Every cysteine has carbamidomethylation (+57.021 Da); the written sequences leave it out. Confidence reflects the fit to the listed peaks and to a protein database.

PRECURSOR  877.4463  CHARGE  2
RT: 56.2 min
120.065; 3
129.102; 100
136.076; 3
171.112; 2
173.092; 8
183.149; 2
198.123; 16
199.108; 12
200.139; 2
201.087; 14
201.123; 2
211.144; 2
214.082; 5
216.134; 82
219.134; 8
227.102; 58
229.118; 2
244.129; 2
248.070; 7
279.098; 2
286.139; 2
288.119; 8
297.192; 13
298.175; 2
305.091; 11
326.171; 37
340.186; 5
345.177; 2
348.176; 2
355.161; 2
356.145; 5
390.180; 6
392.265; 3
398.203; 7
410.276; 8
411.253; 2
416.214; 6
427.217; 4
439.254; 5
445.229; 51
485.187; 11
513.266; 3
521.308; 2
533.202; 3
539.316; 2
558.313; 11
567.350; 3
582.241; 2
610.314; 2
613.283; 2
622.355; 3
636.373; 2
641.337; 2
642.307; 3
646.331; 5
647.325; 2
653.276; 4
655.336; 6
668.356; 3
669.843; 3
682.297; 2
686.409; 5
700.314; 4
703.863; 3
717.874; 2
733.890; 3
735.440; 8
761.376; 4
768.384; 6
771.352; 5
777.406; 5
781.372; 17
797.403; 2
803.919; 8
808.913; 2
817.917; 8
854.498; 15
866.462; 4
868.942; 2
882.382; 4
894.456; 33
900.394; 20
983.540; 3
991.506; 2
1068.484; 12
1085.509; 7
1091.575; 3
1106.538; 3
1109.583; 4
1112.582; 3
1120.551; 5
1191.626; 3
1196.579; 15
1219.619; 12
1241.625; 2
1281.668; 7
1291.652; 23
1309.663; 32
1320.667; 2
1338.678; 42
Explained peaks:
120.065  y(1) +T
219.134  y(2) +V
348.176  y(3) +E
445.229  y(4) +P
558.313  y(5) +L
686.409  y(6) +K
854.498  y(8) +PA
983.540  y(9) +E
1112.582  y(10) +E
1241.625  y(11) +E
1338.678  y(12) +P
669.843  y(12)^2
733.890  y(13)^2 +K
777.406  y(14)^2 +S
201.087  b(2) +AE
288.119  b(3) +S
416.214  b(4) +K
513.266  b(5) +P
642.307  b(6) +E
771.352  b(7) +E
900.394  b(8) +E
1068.484  b(10) +PA
1196.579  b(11) +K
1309.663  b(12) +L
655.336  b(12)^2
703.863  b(13)^2 +P
768.384  b(14)^2 +E
817.917  b(15)^2 +V
201.123  y(2)-H2O
427.217  y(4)-H2O
1320.667  y(12)-H2O
398.203  b(4)-H2O
882.382  b(8)-H2O
1291.652  b(12)-H2O
646.331  b(12)-H2O^2
808.913  b(15)-H2O^2
173.092  a(2)
1281.668  a(12)
297.192  PAK internal
326.171  PEV internal
340.186  LPE internal
345.177  ESK internal
356.145  PEE internal
410.276  PAKL internal
439.254  LPEV internal
485.187  PEEE internal
582.241  PEEEP internal
636.373  PAKLPE internal
653.276  PEEEPA internal
Top candidate: AESKPEEEPAKLPEVT (secure)
Modifications: none
Molecular formula: C76H124N18O29
Error: -0.1 ppm
Share of listed intensity explained: 49%
Bonds covered: 13 of 15
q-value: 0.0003
Species: Bos taurus
Precursor neutral mass: 1752.878 Da
Specificity: one end was not made by the enzyme

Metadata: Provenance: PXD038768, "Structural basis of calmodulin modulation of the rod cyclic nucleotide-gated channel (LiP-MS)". Sample source (organism): Bos taurus. Conditions of this sample: material: rod outer segment membranes. The proteins underwent trypsin digestion. These are HCD spectra acquired on Orbitrap Exploris 480.